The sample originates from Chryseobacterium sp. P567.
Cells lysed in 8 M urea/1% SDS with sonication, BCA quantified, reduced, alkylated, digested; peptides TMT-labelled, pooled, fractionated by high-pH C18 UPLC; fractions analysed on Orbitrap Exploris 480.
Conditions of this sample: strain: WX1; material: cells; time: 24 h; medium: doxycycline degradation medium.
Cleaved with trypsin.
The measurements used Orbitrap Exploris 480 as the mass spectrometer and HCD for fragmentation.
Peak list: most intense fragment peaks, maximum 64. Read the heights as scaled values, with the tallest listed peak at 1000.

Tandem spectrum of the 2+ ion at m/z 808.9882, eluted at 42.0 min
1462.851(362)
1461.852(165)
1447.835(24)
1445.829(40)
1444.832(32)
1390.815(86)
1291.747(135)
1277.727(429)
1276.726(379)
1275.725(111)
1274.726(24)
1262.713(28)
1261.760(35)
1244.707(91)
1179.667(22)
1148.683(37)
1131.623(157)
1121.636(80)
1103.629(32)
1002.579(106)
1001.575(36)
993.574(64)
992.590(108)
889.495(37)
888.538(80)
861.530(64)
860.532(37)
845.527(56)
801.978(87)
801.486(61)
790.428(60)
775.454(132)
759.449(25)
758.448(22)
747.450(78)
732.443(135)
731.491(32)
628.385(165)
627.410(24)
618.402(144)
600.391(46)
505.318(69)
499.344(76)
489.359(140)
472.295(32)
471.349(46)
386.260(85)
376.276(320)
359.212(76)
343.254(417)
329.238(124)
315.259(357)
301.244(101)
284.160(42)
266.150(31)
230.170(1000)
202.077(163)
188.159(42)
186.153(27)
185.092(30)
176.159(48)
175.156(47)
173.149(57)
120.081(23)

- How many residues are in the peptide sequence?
  Number of residues: 10.

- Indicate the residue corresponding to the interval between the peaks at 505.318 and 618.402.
  That is a gap of 113.084, so it matches leucine or isoleucine (L/I) (residue mass 113.084).

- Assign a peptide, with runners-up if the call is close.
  {"(+229.16)-IPSVMLELEK(+229.16)": "99%"}

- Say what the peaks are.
  230.17: tag ion
343.25: b1
315.26: a1
376.28: y1
618.40: y3
747.45: y4
499.34: a3
505.32: y2
600.39: y3-H2O
284.16: internal PSV
860.53: y5
266.15: internal PSV-H2O
1274.73: y9

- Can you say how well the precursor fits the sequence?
  Using the theoretical m/z of 808.9885, one obtains an error of -0.4 ppm.

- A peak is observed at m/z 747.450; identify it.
  Ion: y4. m/z: 747.450. Corresponds to the last 4 residues (ELEK), charge 1+.